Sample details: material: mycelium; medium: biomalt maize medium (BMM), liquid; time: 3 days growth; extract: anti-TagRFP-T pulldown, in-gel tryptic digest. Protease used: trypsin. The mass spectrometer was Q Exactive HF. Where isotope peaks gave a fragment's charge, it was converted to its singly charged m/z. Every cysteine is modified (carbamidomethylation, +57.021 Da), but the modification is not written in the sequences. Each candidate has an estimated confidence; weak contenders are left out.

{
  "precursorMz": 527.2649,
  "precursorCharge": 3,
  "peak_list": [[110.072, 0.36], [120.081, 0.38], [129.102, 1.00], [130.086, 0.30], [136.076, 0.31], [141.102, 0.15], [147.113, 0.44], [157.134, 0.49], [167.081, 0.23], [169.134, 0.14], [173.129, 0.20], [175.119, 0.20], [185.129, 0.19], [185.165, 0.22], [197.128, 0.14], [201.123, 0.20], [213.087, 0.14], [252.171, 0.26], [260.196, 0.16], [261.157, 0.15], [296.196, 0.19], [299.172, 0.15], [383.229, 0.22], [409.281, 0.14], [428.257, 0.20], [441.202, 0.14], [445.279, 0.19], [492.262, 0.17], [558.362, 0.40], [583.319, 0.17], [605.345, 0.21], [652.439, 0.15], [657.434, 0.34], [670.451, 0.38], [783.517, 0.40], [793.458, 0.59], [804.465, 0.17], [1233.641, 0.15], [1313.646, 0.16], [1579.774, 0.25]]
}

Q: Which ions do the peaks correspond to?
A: y1 (147.113) | y2 (260.196) | y4 (445.279) | y5 (558.362) | y6 (657.434) | y7 (804.465) | b2 (185.129) | y1-H2O (129.102) | y1-NH3 (130.086) | y4-NH3 (428.257) | a2 (157.134) | parent (1579.774) | LNA internal (299.172)

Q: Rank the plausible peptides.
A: ALQCSSEM(+15.99)VLNALK - 99%

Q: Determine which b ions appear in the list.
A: b2.

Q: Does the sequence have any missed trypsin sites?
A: Count: 0.

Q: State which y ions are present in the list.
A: y1, y2, y4, y5, y6 and y7.

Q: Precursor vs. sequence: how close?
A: Calculated m/z 527.2655 implies an error of -1.1 ppm.